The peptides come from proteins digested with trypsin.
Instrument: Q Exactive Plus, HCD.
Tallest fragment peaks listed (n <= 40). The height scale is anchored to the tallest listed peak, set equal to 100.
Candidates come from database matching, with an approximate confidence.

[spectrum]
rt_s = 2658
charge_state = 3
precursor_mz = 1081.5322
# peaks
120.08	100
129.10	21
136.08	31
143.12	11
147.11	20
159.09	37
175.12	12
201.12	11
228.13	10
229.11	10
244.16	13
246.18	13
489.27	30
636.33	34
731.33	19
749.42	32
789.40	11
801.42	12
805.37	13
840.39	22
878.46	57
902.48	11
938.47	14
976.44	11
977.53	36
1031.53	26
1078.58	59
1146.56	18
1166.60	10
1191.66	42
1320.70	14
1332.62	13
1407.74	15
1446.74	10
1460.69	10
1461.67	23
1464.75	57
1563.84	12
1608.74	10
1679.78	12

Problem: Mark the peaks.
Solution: 147.11 y1 | 246.18 y2 | 489.27 y4 | 636.33 y5 | 749.42 y6 | 878.46 y7 | 977.53 y8 | 1078.58 y9 | 1191.66 y10 | 1320.70 y11 | 1407.74 y12 | 1464.75 y13 | 1563.84 y14 | 789.40 b6 | 902.48 b7 | 1031.53 b8 | 1146.56 b9 | 1332.62 b11 | 1461.67 b12 | 731.33 b12++ | 1608.74 b13 | 1679.78 b14 | 840.39 b14++ | 129.10 y1-H2O | 1446.74 y13-H2O | 143.12 a2 | 201.12 int TV | 228.13 int AVG | 120.08 imm F | 159.09 imm W

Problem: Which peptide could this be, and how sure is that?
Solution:
  GLWEFRLEN[+0.9840]GEEFAVGSELTVELFNEVK (confidence 0.98)

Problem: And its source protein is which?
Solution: Large ribosomal subunit protein uL3 (rplC, Q9KNY4), residues 78 to 105.